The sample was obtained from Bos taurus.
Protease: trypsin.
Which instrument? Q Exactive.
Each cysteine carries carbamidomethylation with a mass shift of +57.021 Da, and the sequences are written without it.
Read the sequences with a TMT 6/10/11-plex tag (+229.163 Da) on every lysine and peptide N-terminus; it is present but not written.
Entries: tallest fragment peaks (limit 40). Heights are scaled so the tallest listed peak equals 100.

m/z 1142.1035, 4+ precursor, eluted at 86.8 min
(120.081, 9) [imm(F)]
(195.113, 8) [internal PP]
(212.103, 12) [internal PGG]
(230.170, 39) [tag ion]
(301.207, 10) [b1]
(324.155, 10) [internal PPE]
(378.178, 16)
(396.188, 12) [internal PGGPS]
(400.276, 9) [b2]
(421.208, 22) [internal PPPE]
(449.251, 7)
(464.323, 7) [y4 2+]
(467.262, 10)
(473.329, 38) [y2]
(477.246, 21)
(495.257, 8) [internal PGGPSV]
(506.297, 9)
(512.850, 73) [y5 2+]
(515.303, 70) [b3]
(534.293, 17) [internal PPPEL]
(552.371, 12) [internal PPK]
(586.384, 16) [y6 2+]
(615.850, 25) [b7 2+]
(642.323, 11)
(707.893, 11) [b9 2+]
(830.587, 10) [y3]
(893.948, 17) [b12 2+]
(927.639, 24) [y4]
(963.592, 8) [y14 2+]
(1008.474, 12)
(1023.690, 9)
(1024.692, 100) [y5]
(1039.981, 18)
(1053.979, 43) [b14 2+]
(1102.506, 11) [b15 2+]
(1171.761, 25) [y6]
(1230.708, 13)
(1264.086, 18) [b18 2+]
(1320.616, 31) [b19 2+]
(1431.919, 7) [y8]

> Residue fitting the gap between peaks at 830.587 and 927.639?
gap=97.052; residue=proline (P); residue mass=97.053

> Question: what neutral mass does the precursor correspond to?
4564.385 Da, i.e. (m/z − 1.00728) × 4.

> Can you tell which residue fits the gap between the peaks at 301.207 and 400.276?
The observed gap, 99.069, agrees with the residue mass of valine (V), 99.068.

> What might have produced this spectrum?
AVDPTCKPSPCDCCPPPELPGGPSVFIFPPKPK 99%

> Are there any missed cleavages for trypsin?
No, none.

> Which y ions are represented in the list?
y2, y3, y4, y5, y6, y8 and y14.

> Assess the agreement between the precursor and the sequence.
Calculation gives m/z 1142.1023, hence an error of +1.0 ppm.